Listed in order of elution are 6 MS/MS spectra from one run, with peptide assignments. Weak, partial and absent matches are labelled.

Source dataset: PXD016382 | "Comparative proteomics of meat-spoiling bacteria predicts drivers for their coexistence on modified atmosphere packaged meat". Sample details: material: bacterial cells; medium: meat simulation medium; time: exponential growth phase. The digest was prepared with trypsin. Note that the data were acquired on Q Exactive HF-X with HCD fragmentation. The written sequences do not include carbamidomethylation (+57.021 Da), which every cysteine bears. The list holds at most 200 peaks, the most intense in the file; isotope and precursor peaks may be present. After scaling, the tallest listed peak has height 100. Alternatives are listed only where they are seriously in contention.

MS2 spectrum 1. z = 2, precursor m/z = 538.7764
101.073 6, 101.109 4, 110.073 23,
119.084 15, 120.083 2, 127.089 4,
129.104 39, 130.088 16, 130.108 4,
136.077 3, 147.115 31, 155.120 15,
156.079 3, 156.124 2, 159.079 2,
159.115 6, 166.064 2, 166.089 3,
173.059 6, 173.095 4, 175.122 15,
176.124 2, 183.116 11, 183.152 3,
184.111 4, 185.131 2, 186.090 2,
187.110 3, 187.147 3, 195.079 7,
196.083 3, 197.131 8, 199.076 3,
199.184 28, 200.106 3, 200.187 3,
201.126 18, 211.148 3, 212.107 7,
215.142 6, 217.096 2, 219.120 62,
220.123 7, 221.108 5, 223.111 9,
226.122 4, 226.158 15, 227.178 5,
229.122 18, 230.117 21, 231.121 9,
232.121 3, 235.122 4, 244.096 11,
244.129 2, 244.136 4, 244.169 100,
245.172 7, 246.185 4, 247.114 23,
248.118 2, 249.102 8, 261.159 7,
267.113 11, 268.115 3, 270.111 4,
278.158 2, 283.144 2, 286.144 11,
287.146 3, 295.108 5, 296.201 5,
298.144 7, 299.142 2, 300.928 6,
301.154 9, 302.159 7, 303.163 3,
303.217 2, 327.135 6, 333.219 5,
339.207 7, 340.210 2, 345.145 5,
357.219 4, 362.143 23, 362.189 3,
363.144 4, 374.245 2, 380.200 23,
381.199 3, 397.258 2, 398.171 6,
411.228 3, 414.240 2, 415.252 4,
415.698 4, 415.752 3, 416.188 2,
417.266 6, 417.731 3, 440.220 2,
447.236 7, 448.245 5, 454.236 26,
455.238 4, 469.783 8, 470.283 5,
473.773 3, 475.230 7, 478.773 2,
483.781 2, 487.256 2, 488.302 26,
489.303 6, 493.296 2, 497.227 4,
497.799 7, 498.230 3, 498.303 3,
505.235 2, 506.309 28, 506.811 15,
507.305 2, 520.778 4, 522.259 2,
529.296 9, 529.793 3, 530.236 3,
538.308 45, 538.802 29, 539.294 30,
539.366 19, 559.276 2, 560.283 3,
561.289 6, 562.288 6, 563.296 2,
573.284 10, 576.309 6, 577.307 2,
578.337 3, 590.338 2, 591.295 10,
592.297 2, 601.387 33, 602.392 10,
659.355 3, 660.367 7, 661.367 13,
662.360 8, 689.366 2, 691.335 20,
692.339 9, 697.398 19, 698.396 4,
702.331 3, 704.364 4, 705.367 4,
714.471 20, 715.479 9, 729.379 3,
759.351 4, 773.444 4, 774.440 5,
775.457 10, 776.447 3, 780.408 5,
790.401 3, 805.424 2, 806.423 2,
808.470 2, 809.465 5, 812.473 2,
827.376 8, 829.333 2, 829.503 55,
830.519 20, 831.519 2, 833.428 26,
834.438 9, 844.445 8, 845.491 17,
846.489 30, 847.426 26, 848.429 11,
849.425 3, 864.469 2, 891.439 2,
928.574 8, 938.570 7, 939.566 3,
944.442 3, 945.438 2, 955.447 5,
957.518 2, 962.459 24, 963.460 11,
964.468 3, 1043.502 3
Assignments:
147.115 y1
246.185 y2
333.219 y3
448.245 y4
576.309 y5
691.335 y6
790.401 y7
847.426 y8
962.459 y9
229.122 b2
286.144 b3
129.104 y1-H2O
130.088 y1-NH3
559.276 y5-NH3
944.442 y9-H2O
201.126 a2
101.073 imm(Q)
101.109 imm(K)
130.108 y1-H2O iso1
287.146 b3 iso1
560.283 y5-NH3 iso1
577.307 y5 iso1
692.339 y6 iso1
848.429 y8 iso1
849.425 y8 iso2
945.438 y9-H2O iso1
963.460 y9 iso1
964.468 y9 iso2
Peptide call: IDGVDQDSVK with an M+1 precursor [0.90]

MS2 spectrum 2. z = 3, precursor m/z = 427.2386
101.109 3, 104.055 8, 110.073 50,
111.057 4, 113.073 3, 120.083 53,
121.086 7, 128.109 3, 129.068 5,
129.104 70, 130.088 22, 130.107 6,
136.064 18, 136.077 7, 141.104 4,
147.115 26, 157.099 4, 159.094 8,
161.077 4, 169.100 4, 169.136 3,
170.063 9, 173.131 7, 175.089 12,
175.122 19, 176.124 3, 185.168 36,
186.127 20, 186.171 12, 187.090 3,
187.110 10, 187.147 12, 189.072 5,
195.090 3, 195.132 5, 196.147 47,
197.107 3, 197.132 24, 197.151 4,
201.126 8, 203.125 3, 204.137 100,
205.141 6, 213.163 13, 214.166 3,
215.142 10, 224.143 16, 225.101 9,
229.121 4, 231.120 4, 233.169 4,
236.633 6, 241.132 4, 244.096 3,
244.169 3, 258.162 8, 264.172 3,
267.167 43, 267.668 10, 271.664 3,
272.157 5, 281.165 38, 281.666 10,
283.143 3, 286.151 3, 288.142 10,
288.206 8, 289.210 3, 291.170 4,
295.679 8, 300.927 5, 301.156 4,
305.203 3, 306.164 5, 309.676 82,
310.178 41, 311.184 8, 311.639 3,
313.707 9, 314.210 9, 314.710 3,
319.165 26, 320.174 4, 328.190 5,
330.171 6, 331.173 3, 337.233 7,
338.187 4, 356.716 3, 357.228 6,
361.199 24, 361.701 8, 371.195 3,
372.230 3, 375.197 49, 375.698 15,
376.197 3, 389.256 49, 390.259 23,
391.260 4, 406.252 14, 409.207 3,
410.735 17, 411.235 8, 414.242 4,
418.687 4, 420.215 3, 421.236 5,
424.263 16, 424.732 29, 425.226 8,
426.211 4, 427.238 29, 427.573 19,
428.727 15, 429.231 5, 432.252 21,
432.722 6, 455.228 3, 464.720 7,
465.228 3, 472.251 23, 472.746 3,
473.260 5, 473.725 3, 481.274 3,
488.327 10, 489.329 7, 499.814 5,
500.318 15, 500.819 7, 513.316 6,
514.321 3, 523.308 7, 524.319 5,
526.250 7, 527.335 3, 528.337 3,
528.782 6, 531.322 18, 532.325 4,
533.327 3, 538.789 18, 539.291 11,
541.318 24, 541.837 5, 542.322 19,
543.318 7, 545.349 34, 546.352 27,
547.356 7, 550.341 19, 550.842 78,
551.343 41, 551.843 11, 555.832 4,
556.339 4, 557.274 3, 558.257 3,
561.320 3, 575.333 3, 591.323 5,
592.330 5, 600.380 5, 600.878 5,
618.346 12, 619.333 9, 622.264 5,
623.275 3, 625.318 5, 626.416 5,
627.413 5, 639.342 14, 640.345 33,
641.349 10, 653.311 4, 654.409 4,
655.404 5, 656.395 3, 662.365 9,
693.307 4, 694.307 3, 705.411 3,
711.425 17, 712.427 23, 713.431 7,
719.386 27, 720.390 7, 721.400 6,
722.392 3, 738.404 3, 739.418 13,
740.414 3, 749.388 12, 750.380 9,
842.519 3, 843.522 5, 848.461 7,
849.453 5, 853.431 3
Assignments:
147.115 y1
204.137 y2
319.165 y3
432.252 y4
531.322 y5
662.365 y6
719.386 y7
424.263 b4
561.320 b5
281.165 b5++
618.346 b6
309.676 b6++
749.388 b7
375.197 b7++
848.461 b8
424.732 b8++
481.274 b9++
538.789 b10++
129.104 y1-H2O
130.088 y1-NH3
186.127 y2-H2O
187.110 y2-NH3
301.156 y3-H2O
414.242 y4-H2O
513.316 y5-H2O
420.215 y8-NH3++
224.143 b2-H2O
406.252 b4-H2O
272.157 b5-H2O++
533.327 a5
421.236 parent-H2O+++
427.238 parent+++
288.142 internal GMV
328.190 internal VLD
101.109 imm(K)
104.055 imm(M)
110.073 imm(H)
130.107 y1-H2O iso1
205.141 y2 iso1
281.666 b5++ iso1
310.178 b6++ iso1
375.698 b7++ iso1
376.197 b7++ iso2
427.573 parent+++ iso1
514.321 y5-H2O iso1
532.325 y5 iso1
539.291 b10++ iso1
720.390 y7 iso1
721.400 y7 iso2
Peptide call: QILS[-18.0106]HGMVLDGK [0.65]; or other [0.35]

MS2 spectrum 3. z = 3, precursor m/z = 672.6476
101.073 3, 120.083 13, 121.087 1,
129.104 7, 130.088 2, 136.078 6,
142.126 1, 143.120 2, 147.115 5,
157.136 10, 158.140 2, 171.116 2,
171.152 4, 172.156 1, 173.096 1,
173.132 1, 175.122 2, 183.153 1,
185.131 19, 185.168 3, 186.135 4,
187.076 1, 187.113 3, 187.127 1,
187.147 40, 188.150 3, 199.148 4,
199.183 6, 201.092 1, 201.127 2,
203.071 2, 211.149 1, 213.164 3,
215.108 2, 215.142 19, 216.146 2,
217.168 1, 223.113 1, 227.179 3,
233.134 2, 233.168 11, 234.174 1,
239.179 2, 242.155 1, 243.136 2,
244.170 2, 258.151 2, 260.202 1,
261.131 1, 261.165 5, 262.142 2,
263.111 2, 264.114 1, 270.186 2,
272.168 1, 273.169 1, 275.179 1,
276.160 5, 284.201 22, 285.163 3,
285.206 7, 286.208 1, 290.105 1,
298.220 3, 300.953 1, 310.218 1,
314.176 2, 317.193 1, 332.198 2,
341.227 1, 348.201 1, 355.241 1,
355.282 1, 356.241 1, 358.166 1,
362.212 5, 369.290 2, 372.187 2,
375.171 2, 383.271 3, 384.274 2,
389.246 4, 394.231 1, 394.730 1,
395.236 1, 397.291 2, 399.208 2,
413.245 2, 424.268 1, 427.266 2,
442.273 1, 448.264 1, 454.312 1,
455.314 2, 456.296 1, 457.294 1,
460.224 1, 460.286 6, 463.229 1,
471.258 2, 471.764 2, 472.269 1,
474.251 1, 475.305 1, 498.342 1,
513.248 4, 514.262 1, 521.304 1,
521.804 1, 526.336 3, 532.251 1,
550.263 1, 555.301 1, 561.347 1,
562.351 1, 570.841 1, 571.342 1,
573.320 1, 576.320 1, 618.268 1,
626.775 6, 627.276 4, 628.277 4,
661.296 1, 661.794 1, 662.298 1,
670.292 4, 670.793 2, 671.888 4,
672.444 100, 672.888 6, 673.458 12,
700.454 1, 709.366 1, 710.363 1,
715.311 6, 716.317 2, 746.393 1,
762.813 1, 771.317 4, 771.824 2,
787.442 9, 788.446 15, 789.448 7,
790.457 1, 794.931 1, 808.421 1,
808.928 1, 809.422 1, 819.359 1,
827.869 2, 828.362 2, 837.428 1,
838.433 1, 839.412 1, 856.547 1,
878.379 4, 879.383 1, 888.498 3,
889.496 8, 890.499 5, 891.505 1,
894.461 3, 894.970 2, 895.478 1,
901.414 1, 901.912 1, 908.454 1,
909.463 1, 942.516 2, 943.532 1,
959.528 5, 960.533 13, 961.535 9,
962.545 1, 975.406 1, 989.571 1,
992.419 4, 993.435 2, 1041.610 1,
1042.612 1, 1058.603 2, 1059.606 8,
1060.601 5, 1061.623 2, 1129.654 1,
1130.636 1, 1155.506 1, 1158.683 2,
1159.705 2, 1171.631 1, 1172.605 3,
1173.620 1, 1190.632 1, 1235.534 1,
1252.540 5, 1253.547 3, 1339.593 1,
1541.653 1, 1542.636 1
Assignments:
147.115 y1
262.142 y2
399.208 y3
513.248 y4
628.277 y5
715.311 y6
878.379 y7
992.419 y8
1252.540 y10
626.775 y10++
670.292 y11++
771.317 y13++
827.869 y14++
215.142 b2
362.212 b3
129.104 y1-H2O
130.088 y1-NH3
762.813 y13-NH3++
819.359 y14-NH3++
187.147 a2
290.105 internal SDS
375.171 internal PYN
120.083 imm(F)
136.078 imm(Y)
121.087 imm(F) iso1
188.150 a2 iso1
216.146 b2 iso1
627.276 y10++ iso1
670.793 y11++ iso1
716.317 y6 iso1
771.824 y13++ iso1
879.383 y7 iso1
1253.547 y10 iso1
Peptide call: TLFLSDSPYNYSN[+0.9840]NHDK [0.95]

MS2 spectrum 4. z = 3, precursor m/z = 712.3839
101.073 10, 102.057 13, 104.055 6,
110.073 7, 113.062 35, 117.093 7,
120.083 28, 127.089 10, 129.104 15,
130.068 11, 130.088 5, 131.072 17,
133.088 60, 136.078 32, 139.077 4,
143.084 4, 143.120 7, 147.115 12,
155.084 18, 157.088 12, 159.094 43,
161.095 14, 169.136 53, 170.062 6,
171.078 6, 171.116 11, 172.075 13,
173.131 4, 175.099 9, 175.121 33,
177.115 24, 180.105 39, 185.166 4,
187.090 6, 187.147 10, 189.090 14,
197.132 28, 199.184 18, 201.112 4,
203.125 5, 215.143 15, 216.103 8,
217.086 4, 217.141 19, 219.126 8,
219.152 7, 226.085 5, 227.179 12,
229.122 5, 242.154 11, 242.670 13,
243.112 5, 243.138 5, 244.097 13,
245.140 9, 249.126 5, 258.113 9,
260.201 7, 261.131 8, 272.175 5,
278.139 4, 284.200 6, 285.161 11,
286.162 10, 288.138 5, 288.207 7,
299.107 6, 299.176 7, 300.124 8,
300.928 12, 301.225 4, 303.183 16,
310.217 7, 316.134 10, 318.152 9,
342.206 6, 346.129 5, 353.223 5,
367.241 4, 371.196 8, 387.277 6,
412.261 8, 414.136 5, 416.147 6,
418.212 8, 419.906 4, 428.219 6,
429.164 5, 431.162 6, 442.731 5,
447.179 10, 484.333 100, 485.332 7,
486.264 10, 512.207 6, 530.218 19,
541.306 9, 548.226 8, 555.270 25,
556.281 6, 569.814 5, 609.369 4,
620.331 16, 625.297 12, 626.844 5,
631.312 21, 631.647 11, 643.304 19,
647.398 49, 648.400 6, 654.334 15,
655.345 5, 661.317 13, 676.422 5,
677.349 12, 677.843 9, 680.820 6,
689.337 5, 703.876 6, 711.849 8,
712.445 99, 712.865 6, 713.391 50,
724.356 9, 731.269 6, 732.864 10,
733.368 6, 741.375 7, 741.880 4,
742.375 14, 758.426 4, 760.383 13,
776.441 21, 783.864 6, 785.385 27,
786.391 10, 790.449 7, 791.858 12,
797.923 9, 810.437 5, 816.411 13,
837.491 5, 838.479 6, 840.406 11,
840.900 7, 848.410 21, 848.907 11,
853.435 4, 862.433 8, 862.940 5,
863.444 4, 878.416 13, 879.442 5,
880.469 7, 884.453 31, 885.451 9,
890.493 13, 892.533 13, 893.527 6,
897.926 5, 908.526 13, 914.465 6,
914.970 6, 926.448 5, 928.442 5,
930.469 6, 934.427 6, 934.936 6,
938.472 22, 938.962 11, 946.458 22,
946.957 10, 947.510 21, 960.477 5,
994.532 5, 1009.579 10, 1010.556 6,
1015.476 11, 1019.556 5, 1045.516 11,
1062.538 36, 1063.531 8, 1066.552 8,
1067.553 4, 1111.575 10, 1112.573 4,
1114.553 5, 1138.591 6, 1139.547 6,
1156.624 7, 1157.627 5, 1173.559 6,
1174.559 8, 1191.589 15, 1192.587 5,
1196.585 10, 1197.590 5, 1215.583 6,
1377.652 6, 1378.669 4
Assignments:
175.121 y1
303.183 y3
418.212 y4
555.270 y5
278.139 y5++
654.334 y6
785.385 y7
884.453 y8
442.731 y8++
1111.575 y10
620.331 y12++
677.349 y13++
741.375 y14++
797.923 y15++
862.433 y16++
171.116 b2
284.200 b3
412.261 b4
541.306 b5
1138.591 b11
732.864 y14-NH3++
853.435 y16-H2O++
143.120 a2
101.073 imm(Q)
102.057 imm(E)
104.055 imm(M)
110.073 imm(H)
733.368 y14-NH3++ iso1
741.880 y14++ iso1
786.391 y7 iso1
862.940 y16++ iso1
863.444 y16++ iso2
885.451 y8 iso1
1112.573 y10 iso1
Peptide call: IGLQELQNGANIVMVHDGAR [0.99]

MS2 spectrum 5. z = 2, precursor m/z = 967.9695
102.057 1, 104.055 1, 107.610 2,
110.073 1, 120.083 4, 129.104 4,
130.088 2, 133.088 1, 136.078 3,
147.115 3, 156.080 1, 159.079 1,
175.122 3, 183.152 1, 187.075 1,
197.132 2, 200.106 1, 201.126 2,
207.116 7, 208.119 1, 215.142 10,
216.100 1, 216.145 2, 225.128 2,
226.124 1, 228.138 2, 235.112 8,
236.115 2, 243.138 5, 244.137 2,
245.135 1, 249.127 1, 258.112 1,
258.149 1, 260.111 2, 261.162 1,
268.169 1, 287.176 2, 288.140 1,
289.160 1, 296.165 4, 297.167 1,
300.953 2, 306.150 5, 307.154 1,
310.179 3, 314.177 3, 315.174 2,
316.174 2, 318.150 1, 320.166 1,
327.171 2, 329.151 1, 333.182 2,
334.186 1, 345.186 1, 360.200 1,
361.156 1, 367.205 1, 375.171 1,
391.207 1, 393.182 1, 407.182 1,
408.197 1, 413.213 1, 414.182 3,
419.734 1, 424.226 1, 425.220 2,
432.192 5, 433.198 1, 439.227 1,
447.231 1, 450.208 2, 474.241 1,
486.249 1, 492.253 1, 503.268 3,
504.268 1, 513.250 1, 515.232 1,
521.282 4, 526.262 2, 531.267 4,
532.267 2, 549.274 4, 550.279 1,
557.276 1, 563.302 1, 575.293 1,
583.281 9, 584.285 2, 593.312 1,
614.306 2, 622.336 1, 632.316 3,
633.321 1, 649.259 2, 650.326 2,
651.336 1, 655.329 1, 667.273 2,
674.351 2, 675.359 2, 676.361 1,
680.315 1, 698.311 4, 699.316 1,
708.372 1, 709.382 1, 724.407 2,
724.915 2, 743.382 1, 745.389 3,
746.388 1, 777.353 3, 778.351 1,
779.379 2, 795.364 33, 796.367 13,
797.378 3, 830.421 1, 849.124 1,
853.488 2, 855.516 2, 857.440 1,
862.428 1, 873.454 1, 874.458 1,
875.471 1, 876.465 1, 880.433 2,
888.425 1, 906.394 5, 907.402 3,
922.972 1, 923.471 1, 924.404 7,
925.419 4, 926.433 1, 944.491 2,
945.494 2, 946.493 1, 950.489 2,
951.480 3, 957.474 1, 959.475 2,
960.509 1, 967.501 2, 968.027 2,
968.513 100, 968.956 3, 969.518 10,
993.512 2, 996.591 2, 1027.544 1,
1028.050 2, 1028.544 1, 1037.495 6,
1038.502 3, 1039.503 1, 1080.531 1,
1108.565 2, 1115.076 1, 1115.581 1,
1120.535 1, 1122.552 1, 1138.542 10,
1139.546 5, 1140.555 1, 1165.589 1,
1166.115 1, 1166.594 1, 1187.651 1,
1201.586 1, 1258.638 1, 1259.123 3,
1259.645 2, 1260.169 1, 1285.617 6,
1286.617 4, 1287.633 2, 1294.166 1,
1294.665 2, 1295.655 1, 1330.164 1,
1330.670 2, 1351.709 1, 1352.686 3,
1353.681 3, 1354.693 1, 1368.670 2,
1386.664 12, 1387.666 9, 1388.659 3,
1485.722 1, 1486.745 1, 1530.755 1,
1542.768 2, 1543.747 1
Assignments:
147.115 y1
439.227 y3
526.262 y4
583.281 y5
698.311 y6
795.364 y7
924.404 y8
1037.495 y9
1138.542 y10
1285.617 y11
1386.664 y12
1485.722 y13
1542.768 y14
235.112 b2
306.150 b3
393.182 b4
450.208 b5
549.274 b6
650.326 b7
129.104 y1-H2O
130.088 y1-NH3
258.149 y2-H2O
777.353 y7-H2O
906.394 y8-H2O
1120.535 y10-H2O
288.140 b3-H2O
375.171 b4-H2O
432.192 b5-H2O
531.267 b6-H2O
632.316 b7-H2O
779.379 b8-H2O
880.433 b9-H2O
993.512 b10-H2O
1122.552 b11-H2O
207.116 a2
521.282 a6
159.079 internal AS
197.132 internal TI-H2O
201.126 internal VT
215.142 internal TI
216.100 internal ASG
225.128 internal IE-H2O
243.138 internal IE
249.127 internal TF
649.259 internal PN[+0.9840]GSYE
102.057 imm(E)
120.083 imm(F)
136.078 imm(Y)
208.119 a2 iso1
216.145 internal TI iso1
236.115 b2 iso1
307.154 b3 iso1
433.198 b5-H2O iso1
532.267 b6-H2O iso1
550.279 b6 iso1
584.285 y5 iso1
633.321 b7-H2O iso1
699.316 y6 iso1
778.351 y7-H2O iso1
796.367 y7 iso1
907.402 y8-H2O iso1
1038.502 y9 iso1
1039.503 y9 iso2
1139.546 y10 iso1
1140.555 y10 iso2
1286.617 y11 iso1
1387.666 y12 iso1
1388.659 y12 iso2
Peptide call: SFASGVTFTIEPN[+0.9840]GSYEK [0.99]

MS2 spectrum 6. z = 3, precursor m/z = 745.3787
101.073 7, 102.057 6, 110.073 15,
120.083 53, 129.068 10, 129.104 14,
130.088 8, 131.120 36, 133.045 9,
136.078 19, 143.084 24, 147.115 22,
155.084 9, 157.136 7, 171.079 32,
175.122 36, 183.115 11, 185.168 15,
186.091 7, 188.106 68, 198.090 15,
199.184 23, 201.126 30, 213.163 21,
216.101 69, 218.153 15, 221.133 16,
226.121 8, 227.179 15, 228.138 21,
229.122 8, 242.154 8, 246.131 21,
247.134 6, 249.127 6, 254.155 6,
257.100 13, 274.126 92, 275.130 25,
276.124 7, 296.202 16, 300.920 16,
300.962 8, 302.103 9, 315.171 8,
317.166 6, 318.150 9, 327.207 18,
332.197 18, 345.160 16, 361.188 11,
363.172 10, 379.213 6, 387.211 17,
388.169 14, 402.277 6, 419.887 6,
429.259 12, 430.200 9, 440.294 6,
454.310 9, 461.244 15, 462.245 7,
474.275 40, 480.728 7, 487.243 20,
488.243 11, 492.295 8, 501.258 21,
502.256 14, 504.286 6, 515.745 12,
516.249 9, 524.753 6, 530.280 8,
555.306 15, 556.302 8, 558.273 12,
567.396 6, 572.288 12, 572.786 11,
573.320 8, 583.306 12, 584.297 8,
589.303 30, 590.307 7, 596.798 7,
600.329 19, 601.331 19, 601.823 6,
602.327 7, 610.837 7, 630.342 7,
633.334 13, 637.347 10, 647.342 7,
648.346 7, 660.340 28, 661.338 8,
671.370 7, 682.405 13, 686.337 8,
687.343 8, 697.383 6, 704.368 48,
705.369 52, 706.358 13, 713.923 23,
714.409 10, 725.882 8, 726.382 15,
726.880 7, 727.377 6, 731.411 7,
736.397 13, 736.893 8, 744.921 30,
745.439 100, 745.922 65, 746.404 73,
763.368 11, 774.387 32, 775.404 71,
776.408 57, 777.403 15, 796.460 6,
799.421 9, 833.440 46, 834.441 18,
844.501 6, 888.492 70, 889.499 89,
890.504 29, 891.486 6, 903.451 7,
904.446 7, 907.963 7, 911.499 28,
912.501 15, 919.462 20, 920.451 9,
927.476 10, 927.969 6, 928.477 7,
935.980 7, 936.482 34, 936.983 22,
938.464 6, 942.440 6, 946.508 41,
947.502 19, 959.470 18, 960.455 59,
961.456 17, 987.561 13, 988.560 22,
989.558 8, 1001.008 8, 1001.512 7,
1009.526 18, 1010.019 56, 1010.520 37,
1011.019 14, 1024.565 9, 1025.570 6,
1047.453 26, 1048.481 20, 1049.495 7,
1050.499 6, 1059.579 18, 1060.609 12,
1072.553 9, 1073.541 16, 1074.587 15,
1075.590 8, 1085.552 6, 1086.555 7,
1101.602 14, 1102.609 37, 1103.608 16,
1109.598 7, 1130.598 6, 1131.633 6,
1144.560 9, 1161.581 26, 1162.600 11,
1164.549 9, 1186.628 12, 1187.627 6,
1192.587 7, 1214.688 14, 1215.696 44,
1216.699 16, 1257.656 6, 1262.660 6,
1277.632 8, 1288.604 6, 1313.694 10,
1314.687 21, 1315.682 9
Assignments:
175.122 y1
361.188 y3
474.275 y4
589.303 y5
660.340 y6
774.387 y7
960.455 y9
480.728 y9++
1073.541 y10
1186.628 y11
1257.656 y12
1314.687 y13
726.382 y14++
907.963 y17++
936.482 y18++
1010.019 y19++
216.101 b2
363.172 b3
524.753 b10++
1161.581 b11
942.440 y9-H2O
927.476 y18-H2O++
1001.008 y19-H2O++
198.090 b2-H2O
345.160 b3-H2O
515.745 b10-H2O++
1144.560 b11-NH3
572.288 b11-H2O++
188.106 a2
242.154 internal GAL
379.213 internal LHGA
110.073 imm(H)
120.083 imm(F)
136.078 imm(Y)
516.249 b10-H2O++ iso1
572.786 b11-H2O++ iso1
590.307 y5 iso1
661.338 y6 iso1
726.880 y14++ iso1
727.377 y14++ iso2
936.983 y18++ iso1
961.456 y9 iso1
1001.512 y19-H2O++ iso1
1010.520 y19++ iso1
1011.019 y19++ iso2
1187.627 y11 iso1
1315.682 y13 iso1
Peptide call: NTFGSYLHGALLAN[+0.9840]NADLADR [0.95]